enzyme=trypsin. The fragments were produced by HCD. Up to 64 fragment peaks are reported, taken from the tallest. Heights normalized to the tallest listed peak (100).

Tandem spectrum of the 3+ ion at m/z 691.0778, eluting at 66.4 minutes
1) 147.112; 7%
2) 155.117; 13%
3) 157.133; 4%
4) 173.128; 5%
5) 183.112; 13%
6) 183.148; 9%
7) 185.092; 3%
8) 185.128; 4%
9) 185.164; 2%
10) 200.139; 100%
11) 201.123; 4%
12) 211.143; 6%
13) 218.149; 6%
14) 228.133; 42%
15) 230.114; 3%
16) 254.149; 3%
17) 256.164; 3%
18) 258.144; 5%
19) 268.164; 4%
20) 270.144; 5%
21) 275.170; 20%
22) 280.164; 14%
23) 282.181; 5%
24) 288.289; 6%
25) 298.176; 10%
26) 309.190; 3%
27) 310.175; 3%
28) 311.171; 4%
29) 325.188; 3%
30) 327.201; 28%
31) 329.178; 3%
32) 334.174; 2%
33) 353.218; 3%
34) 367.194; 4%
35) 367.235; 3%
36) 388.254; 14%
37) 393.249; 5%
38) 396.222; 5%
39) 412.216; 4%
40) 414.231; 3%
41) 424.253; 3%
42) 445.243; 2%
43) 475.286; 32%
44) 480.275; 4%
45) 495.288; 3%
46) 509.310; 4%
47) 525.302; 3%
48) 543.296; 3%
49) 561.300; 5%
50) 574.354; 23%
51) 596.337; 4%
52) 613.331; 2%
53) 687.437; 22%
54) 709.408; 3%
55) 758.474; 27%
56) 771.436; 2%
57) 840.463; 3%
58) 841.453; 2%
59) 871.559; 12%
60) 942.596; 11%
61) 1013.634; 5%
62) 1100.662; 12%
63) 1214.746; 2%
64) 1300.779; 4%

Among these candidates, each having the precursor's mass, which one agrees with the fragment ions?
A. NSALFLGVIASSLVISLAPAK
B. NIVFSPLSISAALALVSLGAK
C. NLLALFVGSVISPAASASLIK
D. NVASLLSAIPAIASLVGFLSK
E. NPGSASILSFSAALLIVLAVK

The answer is B, NIVFSPLSISAALALVSLGAK. Tally of matched b and y ions: 2 for A, 17 for B, 2 for C, 1 for D and 1 for E.

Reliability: high, 98%
Ions assigned: 147.11 [y(1)] | 157.13 [internal-AL-CO] | 183.15 [internal-PL-CO] | 185.09 [internal-SP] | 185.13 [internal-AL] | 200.14 [a(2)] | 201.12 [y(2)-NH3] | 211.14 [internal-PL] | 218.15 [y(2)] | 228.13 [b(2)] | 230.11 [internal-SAA] | 256.16 [internal-AAL] | 258.14 [y(3)-NH3] | 275.17 [y(3)] | 280.16 [internal-SPL-H2O] | 298.18 [internal-SPL] | 309.19 [b(3)-H2O] | 310.18 [b(3)-NH3] | 327.20 [b(3)] | 329.18 [internal-SLGA] | 334.17 [internal-VFS] | 388.25 [y(4)] | 445.24 [internal-FSPL] | 475.29 [y(5)] | 543.30 [b(5)-H2O] | 561.30 [b(5)] | 574.35 [y(6)] | 687.44 [y(7)] | 758.47 [y(8)] | 771.44 [b(7)] | 840.46 [b(8)-H2O] | 871.56 [y(9)] | 942.60 [y(10)] | 1013.63 [y(11)] | 1100.66 [y(12)] | 1300.78 [y(14)]